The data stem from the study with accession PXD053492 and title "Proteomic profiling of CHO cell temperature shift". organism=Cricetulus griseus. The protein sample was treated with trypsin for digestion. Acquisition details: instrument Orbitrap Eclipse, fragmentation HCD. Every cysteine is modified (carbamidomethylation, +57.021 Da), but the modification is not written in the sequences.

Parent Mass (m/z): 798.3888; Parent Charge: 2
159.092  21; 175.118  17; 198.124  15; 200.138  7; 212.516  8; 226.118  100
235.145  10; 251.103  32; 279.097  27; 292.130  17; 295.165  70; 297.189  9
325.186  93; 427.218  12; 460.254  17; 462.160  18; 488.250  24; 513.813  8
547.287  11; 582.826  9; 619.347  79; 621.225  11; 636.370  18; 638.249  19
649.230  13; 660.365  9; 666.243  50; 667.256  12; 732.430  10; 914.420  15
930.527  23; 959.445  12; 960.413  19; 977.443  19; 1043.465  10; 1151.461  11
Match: DYSNWPTIPQVYL (0.90)
Calculated mass: 1594.7668 Da
Precursor error: -2.3 ppm
Bonds covered: 5 of 12
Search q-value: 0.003
Order not shown by the fragments: D1-Y2, S3-W5, P6-T7, P9-V11, Y12-L13
Labelled peaks: W immonium (159.09) | internal PQ-CO (198.12) | internal PQ (226.12) | a2 (251.10) | b2 (279.10) | y2 (295.17) | internal PQV (325.19) | b4-H2O (462.16) | internal PQVY (488.25) | y5 (619.35) | internal PTIPQV (636.37) | b5-NH3 (649.23) | b5 (666.24) | y6 (732.43) | y8 (930.53) | b8-NH3 (960.41) | b8 (977.44)